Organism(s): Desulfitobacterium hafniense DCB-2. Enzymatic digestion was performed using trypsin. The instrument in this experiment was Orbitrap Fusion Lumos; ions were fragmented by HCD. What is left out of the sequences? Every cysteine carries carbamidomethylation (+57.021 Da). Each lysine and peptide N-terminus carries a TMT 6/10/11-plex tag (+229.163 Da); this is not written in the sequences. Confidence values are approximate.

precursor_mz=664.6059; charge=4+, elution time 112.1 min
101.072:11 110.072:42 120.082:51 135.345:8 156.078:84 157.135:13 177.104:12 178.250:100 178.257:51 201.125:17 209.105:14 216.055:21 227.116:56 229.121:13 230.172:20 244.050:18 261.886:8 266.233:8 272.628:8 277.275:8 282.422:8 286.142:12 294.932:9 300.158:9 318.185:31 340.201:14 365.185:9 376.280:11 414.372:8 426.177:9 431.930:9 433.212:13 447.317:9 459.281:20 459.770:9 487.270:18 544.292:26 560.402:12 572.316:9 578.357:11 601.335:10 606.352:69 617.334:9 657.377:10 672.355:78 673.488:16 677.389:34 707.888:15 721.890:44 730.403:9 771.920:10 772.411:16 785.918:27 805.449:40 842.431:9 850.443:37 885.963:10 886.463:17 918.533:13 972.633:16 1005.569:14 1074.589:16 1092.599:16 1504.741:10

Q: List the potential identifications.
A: ATGFAQLSSHNVQEALDLGFIAH
Confidence: 99%

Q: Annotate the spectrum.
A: [(156.078, "y1"), (672.355, "b11 2+"), (606.352, "b4"), (227.116, "y2"), (120.082, "imm. F"), (721.890, "b12 2+"), (110.072, "imm. H"), (805.449, "b6"), (850.443, "b14 2+"), (677.389, "b5"), (318.185, "internal-LGF"), (785.918, "b13 2+"), (544.292, "y5"), (459.281, "b3"), (230.172, "intact tag"), (487.270, "y4"), (886.463, "b15 2+ M+1"), (201.125, "internal-LS"), (1092.599, "b9"), (1074.589, "b9-H2O"), (772.411, "y7"), (340.201, "y3"), (209.105, "y2-H2O"), (1005.569, "b8"), (918.533, "b7"), (229.121, "internal-LD"), (433.212, "internal-DLGF"), (286.142, "internal-DLG"), (101.072, "imm. Q"), (578.357, "a4"), (657.377, "y6"), (885.963, "b15 2+"), (426.177, "internal-SSHN"), (300.158, "internal-ALD")]